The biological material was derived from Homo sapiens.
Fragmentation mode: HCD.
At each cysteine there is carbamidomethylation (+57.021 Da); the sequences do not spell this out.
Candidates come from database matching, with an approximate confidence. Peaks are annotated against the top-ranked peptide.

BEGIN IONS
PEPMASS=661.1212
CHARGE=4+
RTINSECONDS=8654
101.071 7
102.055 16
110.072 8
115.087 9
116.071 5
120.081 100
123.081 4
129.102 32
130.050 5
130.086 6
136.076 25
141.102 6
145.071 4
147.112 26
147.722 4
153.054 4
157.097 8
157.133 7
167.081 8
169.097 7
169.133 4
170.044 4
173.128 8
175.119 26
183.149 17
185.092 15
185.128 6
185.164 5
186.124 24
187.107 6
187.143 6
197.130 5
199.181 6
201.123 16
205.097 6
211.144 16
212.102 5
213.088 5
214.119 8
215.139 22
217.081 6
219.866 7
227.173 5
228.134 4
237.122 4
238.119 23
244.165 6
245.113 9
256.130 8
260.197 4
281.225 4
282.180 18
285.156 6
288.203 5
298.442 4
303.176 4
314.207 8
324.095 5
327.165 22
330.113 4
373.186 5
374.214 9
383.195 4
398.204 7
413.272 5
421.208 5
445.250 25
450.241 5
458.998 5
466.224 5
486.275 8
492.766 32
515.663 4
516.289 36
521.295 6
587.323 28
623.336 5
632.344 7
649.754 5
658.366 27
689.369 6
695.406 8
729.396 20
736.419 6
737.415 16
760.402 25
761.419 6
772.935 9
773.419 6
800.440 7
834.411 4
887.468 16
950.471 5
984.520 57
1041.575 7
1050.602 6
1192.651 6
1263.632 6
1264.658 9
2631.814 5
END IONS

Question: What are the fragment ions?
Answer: 175.119: y1 +R | 303.176: y3 +AG | 374.214: y4 +A | 445.250: y5 +A | 516.289: y6 +A | 587.323: y7 +A | 658.366: y8 +A | 729.396: y9 +A | 800.440: y10 +A | 887.468: y11 +S | 984.520: y12 +P | 492.766: y12++ | 205.097: b2 +FG | 1192.651: b12 | 632.344: b13++ +A | 737.415: b15++ +PL | 772.935: b16++ +A | 486.275: b5-H2O | 623.336: b13-H2O++ | 141.102: int(AP-CO) | 157.097: int(PS-CO) | 157.133: int(AL-CO) | 167.081: int(PS-H2O) | 169.097: int(AP) | 169.133: int(VP-CO) | 173.128: int(LS-CO) | 183.149: int(PL-CO) | 185.092: int(PS) | 185.128: int(AL) | 186.124: int(NV-CO) | 187.107: int(SV) | 197.130: int(VP) | 201.123: int(LS) | 211.144: int(PL) | 212.102: int(PN) | 214.119: int(NV) | 238.119: int(PSA-H2O) | 256.130: int(PSA) | 282.180: int(LAP) | 285.156: int(AAAA) | 327.165: int(PSAA) | 398.204: int(SVPN) | 110.072: immonium H | 120.081: immonium F

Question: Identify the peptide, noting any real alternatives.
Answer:
1. FGLSVPNVHGALAPLAIPSAAAAAAAAGR (confident)

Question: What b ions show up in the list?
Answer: b2, b12, b13, b15 and b16.

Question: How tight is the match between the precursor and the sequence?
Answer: The calculated value is m/z 661.1198, and the resulting error is +2.2 ppm.